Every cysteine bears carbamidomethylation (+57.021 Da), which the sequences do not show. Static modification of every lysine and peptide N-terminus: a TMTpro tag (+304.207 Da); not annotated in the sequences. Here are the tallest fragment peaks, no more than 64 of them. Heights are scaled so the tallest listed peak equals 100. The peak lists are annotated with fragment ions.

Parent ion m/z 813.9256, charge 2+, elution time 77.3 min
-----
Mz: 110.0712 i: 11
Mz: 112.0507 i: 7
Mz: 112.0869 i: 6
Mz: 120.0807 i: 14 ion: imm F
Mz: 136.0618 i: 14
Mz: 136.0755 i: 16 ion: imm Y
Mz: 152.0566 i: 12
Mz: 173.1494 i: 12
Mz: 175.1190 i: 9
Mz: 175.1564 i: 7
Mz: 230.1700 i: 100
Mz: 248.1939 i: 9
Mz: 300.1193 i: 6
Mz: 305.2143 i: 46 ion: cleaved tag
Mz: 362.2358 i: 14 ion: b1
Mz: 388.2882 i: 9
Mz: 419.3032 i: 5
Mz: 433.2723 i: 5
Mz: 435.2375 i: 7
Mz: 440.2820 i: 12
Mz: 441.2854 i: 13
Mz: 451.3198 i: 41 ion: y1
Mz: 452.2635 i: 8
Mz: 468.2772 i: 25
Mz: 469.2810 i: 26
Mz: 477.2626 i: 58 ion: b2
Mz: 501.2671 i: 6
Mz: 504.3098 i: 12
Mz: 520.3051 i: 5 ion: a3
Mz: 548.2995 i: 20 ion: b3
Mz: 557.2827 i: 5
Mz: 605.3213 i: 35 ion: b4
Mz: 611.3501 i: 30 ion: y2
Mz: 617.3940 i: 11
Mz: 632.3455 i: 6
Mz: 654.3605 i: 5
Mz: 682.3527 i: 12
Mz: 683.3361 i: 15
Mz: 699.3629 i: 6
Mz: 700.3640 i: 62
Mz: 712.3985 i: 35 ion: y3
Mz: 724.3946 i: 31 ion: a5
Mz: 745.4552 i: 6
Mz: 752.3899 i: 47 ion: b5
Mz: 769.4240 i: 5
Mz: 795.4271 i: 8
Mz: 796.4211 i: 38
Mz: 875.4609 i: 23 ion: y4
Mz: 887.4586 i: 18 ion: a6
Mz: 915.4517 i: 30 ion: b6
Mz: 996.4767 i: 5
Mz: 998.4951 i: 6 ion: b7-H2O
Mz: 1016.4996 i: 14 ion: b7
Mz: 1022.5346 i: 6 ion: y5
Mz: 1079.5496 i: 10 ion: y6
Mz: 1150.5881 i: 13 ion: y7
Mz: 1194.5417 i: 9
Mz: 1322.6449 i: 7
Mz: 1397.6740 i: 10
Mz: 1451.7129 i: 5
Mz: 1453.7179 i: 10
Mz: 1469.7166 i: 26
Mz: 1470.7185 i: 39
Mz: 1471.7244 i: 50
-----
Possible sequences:
#1 GDAGFYTCK: very high
Molecular formula: C60[13C]14H113N13[15N]4O21S
Share of listed intensity explained: 44%
Bond coverage: 8 of 8
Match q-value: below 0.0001
Neutral mass: 1625.837 Da
Order not fixed by the main ion series: none

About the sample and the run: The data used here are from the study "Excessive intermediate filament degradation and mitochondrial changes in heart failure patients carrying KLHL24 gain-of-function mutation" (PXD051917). Origin (species): Homo sapiens. Proteins were digested with trypsin. Run on Orbitrap Exploris 480, fragmented with HCD.